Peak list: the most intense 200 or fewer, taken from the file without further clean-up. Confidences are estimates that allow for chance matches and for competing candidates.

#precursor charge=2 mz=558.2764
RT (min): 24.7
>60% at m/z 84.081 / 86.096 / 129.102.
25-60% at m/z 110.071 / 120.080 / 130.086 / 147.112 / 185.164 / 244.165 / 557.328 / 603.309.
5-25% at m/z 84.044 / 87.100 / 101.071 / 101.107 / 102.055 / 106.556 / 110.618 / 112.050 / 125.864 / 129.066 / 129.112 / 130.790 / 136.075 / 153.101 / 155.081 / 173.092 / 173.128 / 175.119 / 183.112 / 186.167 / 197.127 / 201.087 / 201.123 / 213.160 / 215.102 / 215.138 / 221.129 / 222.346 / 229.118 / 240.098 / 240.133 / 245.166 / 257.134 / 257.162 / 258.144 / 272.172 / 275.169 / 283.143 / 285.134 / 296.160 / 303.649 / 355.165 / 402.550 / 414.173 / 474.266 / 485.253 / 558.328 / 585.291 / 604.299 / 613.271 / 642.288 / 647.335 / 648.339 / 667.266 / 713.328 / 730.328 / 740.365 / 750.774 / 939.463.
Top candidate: LDFHEAQQK
Confidence in the match: near certain
Lower-ranked matches: n/a
Formula: C49H74N14O16 | Precursor mass error: -2.2 ppm | Bond coverage: 7 of 8 | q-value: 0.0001 | Source protein: Zinc finger protein 638 (ZNF638, Q14966) | Position in protein: 87-95 | Protein's organism: Homo sapiens
Annotated peaks: 84.044: immonium E-H2O | 84.081: immonium K-NH3 | 86.096: immonium L/I | 87.100: immonium L/I 13C | 101.071: immonium Q | 101.107: immonium K | 102.055: immonium E | 110.071: immonium H | 120.080: immonium F | 129.102: y1-H2O | 130.086: y1-NH3 | 147.112: y1 | 201.123: a2 | 229.118: b2 | 257.162: y2-H2O | 258.144: y2-NH3 | 275.169: y2 | 474.266: y4 | 585.291: y5-H2O | 603.309: y5 | 642.288: b5 | 713.328: b6 | 740.365: y6

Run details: The study's record names Caenorhabditis elegans and Homo sapiens. Digested with trypsin. The spectra come from Q Exactive HF, and fragmentation was by HCD.